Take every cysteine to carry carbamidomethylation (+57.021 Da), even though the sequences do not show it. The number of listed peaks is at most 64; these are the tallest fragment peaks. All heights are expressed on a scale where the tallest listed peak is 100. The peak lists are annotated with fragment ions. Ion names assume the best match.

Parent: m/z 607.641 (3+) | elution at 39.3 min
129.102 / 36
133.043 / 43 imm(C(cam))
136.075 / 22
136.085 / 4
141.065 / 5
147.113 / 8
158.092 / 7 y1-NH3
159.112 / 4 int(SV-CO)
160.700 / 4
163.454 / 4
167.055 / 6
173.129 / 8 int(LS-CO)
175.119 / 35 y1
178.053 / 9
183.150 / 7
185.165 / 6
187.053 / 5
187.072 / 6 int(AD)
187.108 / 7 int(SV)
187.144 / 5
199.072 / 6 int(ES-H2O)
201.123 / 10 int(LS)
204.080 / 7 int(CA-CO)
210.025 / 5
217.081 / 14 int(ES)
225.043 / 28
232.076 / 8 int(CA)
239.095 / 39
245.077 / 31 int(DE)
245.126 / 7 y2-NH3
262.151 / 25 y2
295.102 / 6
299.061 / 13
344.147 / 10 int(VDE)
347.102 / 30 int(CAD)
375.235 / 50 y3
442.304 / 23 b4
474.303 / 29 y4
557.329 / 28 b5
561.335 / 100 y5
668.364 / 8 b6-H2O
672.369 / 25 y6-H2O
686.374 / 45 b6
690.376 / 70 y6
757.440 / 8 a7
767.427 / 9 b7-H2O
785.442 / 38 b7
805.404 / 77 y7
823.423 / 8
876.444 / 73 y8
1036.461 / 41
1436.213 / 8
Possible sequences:
1) KTLVDEVCADESVLSR (99%)
Formula: C75H129N21O29S
Calculated mass: 1819.8986 Da
Cleavages seen: 12 of 15
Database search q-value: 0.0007
Observed mass: 1819.901 Da
Residues whose order the peaks leave open: K1-V4

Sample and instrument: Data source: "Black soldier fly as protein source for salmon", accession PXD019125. The sample derives from Salmo salar. The peptides come from proteins digested with trypsin. Mass spectrometer: Q Exactive. Fragmentation method: HCD.